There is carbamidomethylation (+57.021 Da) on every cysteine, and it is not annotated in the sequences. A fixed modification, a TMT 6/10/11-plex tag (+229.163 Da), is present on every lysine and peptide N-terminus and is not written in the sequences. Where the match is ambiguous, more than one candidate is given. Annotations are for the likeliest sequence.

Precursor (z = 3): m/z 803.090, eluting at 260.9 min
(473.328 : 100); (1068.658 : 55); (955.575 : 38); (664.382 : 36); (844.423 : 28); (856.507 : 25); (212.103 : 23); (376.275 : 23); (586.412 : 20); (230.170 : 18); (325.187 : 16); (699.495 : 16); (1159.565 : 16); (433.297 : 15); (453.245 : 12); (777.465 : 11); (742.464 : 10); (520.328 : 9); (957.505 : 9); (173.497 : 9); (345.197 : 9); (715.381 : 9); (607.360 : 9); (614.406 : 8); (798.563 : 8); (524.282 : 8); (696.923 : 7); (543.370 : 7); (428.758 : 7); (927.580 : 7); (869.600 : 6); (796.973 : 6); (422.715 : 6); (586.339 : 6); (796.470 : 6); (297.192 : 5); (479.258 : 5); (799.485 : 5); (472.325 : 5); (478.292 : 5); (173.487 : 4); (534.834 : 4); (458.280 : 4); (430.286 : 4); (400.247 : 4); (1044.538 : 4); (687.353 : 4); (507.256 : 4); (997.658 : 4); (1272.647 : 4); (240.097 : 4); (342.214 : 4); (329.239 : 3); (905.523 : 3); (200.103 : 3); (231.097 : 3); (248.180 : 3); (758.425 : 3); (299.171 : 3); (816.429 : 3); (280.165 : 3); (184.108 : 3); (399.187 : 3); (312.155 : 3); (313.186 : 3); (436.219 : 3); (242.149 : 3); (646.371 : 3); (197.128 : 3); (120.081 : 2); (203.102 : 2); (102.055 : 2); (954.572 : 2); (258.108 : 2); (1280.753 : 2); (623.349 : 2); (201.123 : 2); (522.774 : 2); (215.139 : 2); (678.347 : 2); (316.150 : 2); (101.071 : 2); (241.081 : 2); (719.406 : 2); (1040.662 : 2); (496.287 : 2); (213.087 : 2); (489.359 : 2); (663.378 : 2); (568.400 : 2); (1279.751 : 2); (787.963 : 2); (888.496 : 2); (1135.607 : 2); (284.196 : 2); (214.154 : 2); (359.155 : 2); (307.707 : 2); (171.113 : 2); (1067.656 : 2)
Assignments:
mz,ion
376.275,y1 +K
433.297,y2 +G
520.328,y3 +S
607.360,y4 +S
664.382,y5 +G
777.465,y6 +L
905.523,y7 +Q
1135.607,y9 +TE
345.197,b1 +N[Deamidated]
458.280,b2 +L
586.339,b3 +Q
715.381,b4 +E
844.423,b5 +E
957.505,b6 +I
1044.538,b7 +S
1159.565,b8 +D
1272.647,b9 +L
646.371,y5-H2O
888.496,y7-NH3
430.286,a2
816.429,a5
299.171,int QLG
316.150,int ISD
359.155,int TEQ
101.071,imm. Q
102.055,imm. E
230.170,tag ion
Potential peptides: {"N[Deamidated]LQEEISDLTEQLGSSGK": "99%"}
Modified residues: deamidation on N1 | Bond coverage: 16 of 17 | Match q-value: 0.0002 | Order taken from the database: T10-E11

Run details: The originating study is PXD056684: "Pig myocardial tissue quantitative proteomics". Organism of origin: Sus scrofa domesticus. The proteins underwent trypsin digestion. Peptides were fragmented with HCD and the spectra were recorded on Orbitrap Fusion.